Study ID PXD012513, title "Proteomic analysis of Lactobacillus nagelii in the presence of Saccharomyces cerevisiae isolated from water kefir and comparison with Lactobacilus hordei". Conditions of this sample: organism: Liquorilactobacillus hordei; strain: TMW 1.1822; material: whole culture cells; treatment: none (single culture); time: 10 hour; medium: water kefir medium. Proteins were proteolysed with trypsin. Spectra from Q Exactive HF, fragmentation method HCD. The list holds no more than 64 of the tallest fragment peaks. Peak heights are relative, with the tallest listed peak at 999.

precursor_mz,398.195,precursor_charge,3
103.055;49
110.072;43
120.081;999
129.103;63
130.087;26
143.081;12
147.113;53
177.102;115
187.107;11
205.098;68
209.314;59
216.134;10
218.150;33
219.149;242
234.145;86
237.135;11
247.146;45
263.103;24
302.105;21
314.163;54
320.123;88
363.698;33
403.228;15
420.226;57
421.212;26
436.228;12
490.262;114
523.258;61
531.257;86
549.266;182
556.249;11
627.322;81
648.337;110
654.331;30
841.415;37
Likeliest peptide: FGFDVHSGQAK [99%]
Mods: none
Cleavages seen: 9 of 10
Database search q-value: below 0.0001
Organism: Liquorilactobacillus hordei
Precursor neutral mass: 1191.563 Da
Order not fixed by the main ion series: G8-Q9
What each peak is:
103.055;49 = ?
110.072;43 = Imm-H
120.081;999 = Imm-F
129.103;63 = y1-H2O+
130.087;26 = y1-NH3+
143.081;12 = ?
147.113;53 = y1+
177.102;115 = a2+
187.107;11 = ?
205.098;68 = b2+
209.314;59 = ?
216.134;10 = ?
218.150;33 = y2+
219.149;242 = ?
234.145;86 = ?
237.135;11 = internal-VH
247.146;45 = ?
263.103;24 = internal-FD
302.105;21 = ?
314.163;54 = y6++
320.123;88 = internal-GFD
363.698;33 = y7++
403.228;15 = y4+
420.226;57 = ?
421.212;26 = y8++
436.228;12 = ?
490.262;114 = y5+
523.258;61 = y10++
531.257;86 = ?
549.266;182 = ?
556.249;11 = ?
627.322;81 = y6+
648.337;110 = ?
654.331;30 = ?
841.415;37 = y8+